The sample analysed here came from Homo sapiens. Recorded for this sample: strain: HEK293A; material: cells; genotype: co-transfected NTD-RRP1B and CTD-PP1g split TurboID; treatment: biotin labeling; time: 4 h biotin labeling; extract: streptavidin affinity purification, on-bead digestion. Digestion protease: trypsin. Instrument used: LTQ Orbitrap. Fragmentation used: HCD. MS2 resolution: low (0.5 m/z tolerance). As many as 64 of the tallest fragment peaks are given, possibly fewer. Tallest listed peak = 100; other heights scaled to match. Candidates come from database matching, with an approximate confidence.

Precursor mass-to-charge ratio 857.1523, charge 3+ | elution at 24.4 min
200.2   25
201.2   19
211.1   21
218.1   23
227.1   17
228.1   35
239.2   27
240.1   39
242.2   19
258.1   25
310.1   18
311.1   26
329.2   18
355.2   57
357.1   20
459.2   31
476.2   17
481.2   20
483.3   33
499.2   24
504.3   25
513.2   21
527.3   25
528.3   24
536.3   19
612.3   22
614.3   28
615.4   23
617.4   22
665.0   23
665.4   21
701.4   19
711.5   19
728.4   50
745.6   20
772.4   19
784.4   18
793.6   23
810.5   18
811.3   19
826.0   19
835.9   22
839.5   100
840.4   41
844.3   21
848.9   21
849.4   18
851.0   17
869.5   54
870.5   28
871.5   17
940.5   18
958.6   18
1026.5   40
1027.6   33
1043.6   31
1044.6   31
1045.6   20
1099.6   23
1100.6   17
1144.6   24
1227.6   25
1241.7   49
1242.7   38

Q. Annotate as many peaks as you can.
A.
y2 +AK 218.1
y5 +PLV 527.3
y7 +SS 701.4
y8 +A 772.4
y9 +P 869.5
y11 +SS 1043.6
y12 +T 1144.6
y13 +P 1241.7
b2 +PE 227.1
b3 +Q 355.2
b4 +K 483.3
b4++ 242.2
b10 1099.6
b12++ +KT 665.0
b13+++ +P 476.2
b16++ +TSS 851.0
y2-H2O 200.2
y11-NH3 1026.5
y6 or b11++ 614.3
y11-NH3 isotope 1027.6
b10 isotope 1100.6
y13 isotope 1242.7

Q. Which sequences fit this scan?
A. PEQKPLHGVLKTPTSSPASSPLVAK, very strong, 99%

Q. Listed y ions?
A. y2, y5, y7, y8, y9, y11, y12 and y13.

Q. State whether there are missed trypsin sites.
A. No cut occurred after K11, so the count is 1.

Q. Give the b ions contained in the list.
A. b2, b3, b4, b10, b12, b13 and b16.

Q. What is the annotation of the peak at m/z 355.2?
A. It is b3 at m/z 355.2: the first 3 residues (PEQ), charge 1+.